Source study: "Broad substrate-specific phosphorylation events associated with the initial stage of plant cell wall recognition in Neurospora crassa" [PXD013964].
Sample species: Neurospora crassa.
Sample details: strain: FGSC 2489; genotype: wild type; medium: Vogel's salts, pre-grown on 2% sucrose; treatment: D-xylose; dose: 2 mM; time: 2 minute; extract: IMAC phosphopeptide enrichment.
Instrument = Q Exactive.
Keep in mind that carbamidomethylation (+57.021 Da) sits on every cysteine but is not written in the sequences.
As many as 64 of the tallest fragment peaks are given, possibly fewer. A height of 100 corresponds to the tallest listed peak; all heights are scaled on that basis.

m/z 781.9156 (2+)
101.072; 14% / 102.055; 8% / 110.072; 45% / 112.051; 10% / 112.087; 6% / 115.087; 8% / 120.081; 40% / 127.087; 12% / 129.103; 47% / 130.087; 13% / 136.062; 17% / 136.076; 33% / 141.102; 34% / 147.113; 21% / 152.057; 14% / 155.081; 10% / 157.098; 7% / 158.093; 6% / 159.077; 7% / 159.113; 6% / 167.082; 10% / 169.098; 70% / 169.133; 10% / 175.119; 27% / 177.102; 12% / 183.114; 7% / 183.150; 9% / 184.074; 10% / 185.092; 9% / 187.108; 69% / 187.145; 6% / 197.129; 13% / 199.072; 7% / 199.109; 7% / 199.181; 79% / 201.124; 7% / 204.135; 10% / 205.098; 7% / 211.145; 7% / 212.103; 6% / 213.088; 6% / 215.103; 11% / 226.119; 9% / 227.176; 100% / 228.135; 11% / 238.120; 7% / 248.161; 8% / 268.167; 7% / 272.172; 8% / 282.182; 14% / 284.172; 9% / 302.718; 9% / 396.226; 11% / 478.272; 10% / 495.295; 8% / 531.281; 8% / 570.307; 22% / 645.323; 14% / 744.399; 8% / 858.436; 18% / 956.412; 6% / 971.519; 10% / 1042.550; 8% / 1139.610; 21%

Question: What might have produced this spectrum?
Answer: LLVPAINVNDS(ph)VTK 98%

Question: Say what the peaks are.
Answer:
- y1-H2O, 129.103
- y1-NH3, 130.087
- y1, 147.113
- a2, 199.181
- b2, 227.176
- y2, 248.161
- int VPA, 268.167
- int PAI, 282.182
- int PAIN, 396.226
- int PAINV, 495.295
- y5-H3PO4, 531.281
- y11-H3PO4++, 570.307
- y6-H3PO4, 645.323
- y7-H3PO4, 744.399
- y8-H3PO4, 858.436
- y8, 956.412
- y9-H3PO4, 971.519
- y10-H3PO4, 1042.550
- y11-H3PO4, 1139.610

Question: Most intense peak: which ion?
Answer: The ion at m/z 227.176 is b2, corresponding to the first 2 residues (LL), charge 1+.